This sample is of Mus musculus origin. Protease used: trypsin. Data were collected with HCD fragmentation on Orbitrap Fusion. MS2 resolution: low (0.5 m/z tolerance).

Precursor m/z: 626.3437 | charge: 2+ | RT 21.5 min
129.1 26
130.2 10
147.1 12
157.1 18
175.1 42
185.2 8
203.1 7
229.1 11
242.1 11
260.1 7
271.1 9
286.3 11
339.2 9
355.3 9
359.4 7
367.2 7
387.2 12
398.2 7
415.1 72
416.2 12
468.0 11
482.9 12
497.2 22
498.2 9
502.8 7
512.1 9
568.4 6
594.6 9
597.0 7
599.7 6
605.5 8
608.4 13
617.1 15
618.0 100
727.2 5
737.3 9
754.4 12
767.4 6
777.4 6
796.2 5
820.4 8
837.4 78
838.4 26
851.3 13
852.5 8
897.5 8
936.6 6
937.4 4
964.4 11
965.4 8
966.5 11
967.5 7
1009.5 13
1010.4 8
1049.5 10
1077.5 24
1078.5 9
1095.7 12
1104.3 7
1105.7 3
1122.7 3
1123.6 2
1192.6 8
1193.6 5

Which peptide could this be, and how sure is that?
REEPPQNLLR, probability 99%

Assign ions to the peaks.
837.4 [y7], 415.1 [b3], 175.1 [y1], 129.1 [a1], 838.4 [y7 13C], 1077.5 [b9], 497.2 [y4-18], 157.1 [y1-18], 851.3 [b7], 416.2 [b3 13C], 482.9 [b8^2], 1095.7 [y9], 387.2 [a3], 964.4 [b8], 966.5 [y8], 1049.5 [a9], 512.1 [b4], 271.1 [y2-17], 737.3 [b6], 852.5 [b7 13C], 820.4 [y7-17], 965.4 [b8 13C], 398.2 [b3-17], 967.5 [y8 13C]

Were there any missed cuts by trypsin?
The enzyme failed to cut after R1, giving a count of 1.